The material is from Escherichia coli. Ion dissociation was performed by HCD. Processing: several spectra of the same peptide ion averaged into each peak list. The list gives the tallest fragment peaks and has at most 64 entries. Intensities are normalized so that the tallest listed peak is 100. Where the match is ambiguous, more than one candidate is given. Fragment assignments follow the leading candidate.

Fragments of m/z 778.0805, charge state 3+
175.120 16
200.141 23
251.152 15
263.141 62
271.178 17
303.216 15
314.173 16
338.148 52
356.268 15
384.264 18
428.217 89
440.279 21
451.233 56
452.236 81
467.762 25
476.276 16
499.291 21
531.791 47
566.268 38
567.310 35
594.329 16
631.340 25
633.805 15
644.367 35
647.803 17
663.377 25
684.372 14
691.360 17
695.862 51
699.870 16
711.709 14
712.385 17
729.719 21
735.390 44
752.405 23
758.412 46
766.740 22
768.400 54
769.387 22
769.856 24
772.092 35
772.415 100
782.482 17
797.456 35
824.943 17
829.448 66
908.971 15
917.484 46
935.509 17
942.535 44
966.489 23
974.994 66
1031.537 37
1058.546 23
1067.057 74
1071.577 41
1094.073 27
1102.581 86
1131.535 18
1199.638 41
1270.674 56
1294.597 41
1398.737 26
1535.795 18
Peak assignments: b2 200.141, internal IH 251.152, b3 271.178, y2 303.216, y5-NH3²⁺ 314.173, a4 356.268, b4 384.264, internal ELAN 428.217, y3 440.279, b9²⁺ 467.762, b5 499.291, b10²⁺ 531.791, b11²⁺ 567.310, b12²⁺ 631.340, y5 644.367, b7 684.372, y12-NH3²⁺ 691.360, b13²⁺ 695.862, y12²⁺ 699.870, y19³⁺ 711.709, y20³⁺ 735.390, b14²⁺ 752.405, y6 758.412, y13²⁺ 768.400, p-NH3³⁺ 772.415, b8 797.456, y14²⁺ 824.943, y7 829.448, y16-NH3²⁺ 908.971, y16²⁺ 917.484, y8 942.535, y17-NH3²⁺ 966.489, y17²⁺ 974.994, y18²⁺ 1031.537, y19-NH3²⁺ 1058.546, y19²⁺ 1067.057, y9 1071.577, y20-NH3²⁺ 1094.073, y20²⁺ 1102.581, y10 1199.638, y11 1270.674, y12 1398.737, y13 1535.795
Candidates:
* KAAIDNAIHQAQELANGFHRK - 99%
Monoisotopic mass: 2331.2196 Da
Share of listed intensity explained: 71%
Cleavages seen: 17 of 20
Protein match: Uncharacterized protein YggE (yggE, P0ADS6)
Position in protein: 159-179
Stretches of unproven order: N6-A7, G17-F18, R20-K21